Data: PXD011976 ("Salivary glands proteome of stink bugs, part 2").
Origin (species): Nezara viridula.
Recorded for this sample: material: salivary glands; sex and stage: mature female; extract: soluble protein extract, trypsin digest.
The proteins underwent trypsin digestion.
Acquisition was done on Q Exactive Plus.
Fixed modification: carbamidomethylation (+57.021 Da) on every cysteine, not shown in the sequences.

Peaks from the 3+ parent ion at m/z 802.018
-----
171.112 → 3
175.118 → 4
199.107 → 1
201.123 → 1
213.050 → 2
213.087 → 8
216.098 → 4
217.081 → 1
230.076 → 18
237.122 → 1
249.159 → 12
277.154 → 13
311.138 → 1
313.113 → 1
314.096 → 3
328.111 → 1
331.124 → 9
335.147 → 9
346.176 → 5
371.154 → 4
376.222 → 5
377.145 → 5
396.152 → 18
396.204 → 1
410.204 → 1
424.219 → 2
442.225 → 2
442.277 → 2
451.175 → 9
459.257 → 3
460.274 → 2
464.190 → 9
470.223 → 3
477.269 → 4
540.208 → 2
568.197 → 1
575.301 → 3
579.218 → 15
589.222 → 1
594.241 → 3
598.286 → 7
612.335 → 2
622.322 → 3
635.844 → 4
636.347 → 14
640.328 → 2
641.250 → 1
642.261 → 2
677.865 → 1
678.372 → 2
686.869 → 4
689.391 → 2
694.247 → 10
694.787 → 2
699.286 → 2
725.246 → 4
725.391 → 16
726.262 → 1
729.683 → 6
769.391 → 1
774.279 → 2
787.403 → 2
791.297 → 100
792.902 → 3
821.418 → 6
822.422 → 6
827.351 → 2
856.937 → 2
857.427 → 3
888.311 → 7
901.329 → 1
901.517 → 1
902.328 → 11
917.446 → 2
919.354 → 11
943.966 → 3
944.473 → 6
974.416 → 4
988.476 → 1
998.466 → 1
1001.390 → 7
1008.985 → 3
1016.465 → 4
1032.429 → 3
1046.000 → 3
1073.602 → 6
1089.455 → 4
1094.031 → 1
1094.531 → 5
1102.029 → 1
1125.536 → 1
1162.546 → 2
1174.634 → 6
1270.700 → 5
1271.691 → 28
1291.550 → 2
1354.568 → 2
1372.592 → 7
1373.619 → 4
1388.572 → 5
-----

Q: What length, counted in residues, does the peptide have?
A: 21 residues long.

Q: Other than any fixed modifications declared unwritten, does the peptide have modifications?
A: No reportable modification.

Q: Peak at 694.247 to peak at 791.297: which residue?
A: Peak-to-peak difference 97.050; matches proline (P), residue mass 97.053.

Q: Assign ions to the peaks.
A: 175.118 y(1), 335.147 y(2), 464.190 y(3), 579.218 y(4), 694.247 y(5), 791.297 y(6), 396.152 y(6)^2, 919.354 y(7), 1032.429 y(8), 1089.455 y(9), 1388.572 y(12), 694.787 y(12)^2, 277.154 b(2), 376.222 b(3), 477.269 b(4), 640.328 b(5), 787.403 b(6), 1016.465 b(9), 1372.592 b(13), 774.279 y(6)-NH3, 902.328 y(7)-NH3, 451.175 y(7)-H2O^2, 459.257 b(4)-H2O, 622.322 b(5)-H2O, 769.391 b(6)-H2O, 998.466 b(9)-H2O, 249.159 a(2), 612.335 a(5), 988.476 a(9), 171.112 int GL, 201.123 int VT, 213.087 int DP, 230.076 int GGD, 311.138 int YF, 328.111 int DPD, 377.145 int FGGD, 470.223 int PDSGL, 598.286 int PDSGLQ

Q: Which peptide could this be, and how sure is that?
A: LYVTYFGGDPDSGLQPDDECR 99%

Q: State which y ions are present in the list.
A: y1, y2, y3, y4, y5, y6, y7, y8, y9 and y12.

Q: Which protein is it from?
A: Alanine--tRNA ligase (NEZAVI_LOCUS494, A0A9P0DY89), residues 130 to 150.

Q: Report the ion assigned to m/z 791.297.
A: mz=791.297; ion=y(6); description=the last 6 residues (PDDECR), charge 1+